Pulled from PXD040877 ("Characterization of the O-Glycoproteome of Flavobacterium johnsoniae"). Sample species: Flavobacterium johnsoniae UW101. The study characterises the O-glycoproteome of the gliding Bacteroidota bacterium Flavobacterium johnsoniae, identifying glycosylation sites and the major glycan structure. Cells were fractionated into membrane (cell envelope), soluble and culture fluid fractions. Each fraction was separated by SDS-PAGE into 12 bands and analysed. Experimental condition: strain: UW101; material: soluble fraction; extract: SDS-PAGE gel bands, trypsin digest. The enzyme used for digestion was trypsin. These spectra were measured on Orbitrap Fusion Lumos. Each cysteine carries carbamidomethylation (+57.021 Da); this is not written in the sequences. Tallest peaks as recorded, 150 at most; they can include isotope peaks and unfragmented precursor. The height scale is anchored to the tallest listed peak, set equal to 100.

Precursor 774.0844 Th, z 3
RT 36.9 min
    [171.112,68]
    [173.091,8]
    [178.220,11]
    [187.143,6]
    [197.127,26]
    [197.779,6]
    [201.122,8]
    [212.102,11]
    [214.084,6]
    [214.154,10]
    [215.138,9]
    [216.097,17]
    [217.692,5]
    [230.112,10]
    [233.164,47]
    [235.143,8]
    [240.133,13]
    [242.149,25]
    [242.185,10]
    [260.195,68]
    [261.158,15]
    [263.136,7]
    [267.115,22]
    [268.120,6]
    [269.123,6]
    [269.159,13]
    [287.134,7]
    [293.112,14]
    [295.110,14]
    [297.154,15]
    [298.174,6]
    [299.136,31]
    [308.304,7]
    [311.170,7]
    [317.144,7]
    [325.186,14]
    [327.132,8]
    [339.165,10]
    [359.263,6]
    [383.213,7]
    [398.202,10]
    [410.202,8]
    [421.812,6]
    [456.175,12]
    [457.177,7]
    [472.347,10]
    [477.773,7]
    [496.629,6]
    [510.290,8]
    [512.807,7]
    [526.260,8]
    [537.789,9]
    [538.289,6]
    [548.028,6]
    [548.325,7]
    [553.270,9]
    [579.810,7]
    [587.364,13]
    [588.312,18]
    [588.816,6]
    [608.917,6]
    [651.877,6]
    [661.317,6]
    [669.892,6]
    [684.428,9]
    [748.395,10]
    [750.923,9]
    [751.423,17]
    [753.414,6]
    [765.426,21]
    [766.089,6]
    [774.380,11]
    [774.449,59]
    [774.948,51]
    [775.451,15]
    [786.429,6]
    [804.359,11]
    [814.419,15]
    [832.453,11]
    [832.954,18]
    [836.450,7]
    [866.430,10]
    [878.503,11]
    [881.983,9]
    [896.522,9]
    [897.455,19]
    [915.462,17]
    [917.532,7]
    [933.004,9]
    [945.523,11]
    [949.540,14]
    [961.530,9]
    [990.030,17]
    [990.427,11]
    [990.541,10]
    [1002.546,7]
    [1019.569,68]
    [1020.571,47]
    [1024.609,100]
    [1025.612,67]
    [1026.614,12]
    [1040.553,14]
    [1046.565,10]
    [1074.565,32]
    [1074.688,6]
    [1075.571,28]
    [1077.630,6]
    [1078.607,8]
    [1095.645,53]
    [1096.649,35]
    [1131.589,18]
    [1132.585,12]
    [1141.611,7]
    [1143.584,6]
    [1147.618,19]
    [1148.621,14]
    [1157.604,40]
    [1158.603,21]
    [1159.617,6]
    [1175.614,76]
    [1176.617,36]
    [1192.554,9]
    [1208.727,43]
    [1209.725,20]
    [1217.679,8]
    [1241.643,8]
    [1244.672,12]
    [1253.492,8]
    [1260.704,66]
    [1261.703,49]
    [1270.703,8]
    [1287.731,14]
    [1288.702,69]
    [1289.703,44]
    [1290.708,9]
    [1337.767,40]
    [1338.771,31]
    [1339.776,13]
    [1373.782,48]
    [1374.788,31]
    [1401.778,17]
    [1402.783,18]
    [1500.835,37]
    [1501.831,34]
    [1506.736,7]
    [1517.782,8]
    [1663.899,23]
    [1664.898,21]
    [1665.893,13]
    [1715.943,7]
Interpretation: LGATGGTVYYELAPSRPDLVLK
Posterior probability: 99%
Modified residues: none
Formula: C106H170N26O32
Precursor error: -6.9 ppm
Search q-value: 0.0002
Protein's organism: Flavobacterium johnsoniae
Measured neutral mass: 2319.231 Da
Order not fixed by the main ion series: L1-G2, T4-T7, P14-R16, P17-D18, L21-K22
Ions assigned: 171.112 b2, 212.102 internal-GAT-18, 214.154 a3, 216.097 internal-TGG, 230.112 internal-GAT, 242.149 b3, 242.185 y2-18, 260.195 y2, 287.134 internal-GATG, 317.144 internal-TGGT, 325.186 b4-18, 359.263 y3, 456.175 internal-YYE, 457.177 internal-YYE+i, 472.347 y4, 512.807 y9^2, 548.325 y10^2, 553.270 internal-PSRPD, 684.428 y6, 750.923 y13^2, 832.453 y14^2, 832.954 y14^2+i, 881.983 y15^2, 1024.609 y9, 1025.612 y9+i, 1026.614 y9+2i, 1077.630 y10-18, 1095.645 y10, 1096.649 y10+i, 1208.727 y11, 1209.725 y11+i, 1337.767 y12, 1338.771 y12+i, 1339.776 y12+2i, 1500.835 y13, 1501.831 y13+i, 1663.899 y14, 1664.898 y14+i, 1665.893 y14+2i